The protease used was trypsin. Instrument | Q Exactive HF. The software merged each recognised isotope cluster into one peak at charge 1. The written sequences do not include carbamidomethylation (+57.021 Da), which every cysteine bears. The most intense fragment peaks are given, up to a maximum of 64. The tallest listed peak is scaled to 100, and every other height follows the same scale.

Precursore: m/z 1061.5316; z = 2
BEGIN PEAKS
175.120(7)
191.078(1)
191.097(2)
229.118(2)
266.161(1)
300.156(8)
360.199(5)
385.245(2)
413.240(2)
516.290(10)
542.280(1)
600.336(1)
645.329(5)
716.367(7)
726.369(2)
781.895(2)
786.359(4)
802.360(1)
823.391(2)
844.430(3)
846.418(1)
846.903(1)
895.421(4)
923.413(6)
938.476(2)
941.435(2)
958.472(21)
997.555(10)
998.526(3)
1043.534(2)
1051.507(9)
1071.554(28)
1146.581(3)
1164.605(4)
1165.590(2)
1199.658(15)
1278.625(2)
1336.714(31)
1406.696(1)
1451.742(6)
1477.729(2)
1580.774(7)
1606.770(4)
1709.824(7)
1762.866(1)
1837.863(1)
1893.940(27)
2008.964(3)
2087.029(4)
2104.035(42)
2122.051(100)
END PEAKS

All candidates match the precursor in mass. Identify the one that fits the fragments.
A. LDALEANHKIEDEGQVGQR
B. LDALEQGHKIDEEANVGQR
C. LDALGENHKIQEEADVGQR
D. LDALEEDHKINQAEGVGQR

The answer is D.

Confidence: 99%
Ions assigned: 175.120 y1, 360.199 y3, 516.290 y5, 645.329 y6, 716.367 y7, 844.430 y8, 958.472 y9, 1071.554 y10, 1199.658 y11, 600.336 y11(2+), 1336.714 y12, 1451.742 y13, 726.369 y13(2+), 1580.774 y14, 1709.824 y15, 1893.940 y17, 2008.964 y18, 229.118 b2, 300.156 b3, 413.240 b4, 542.280 b5, 786.359 b7, 923.413 b8, 1051.507 b9, 1164.605 b10, 1278.625 b11, 1406.696 b12, 1477.729 b13, 1606.770 b14, 1762.866 b16, 941.435 y9-NH3, 781.895 y14-H2O(2+), 846.418 y15-H2O(2+), 846.903 y15-NH3(2+), 938.476 y17-H2O(2+), 1146.581 b10-H2O, 823.391 b15-H2O(2+), 385.245 a4, 895.421 a8, 2122.051 precursor, 266.161 int(HK)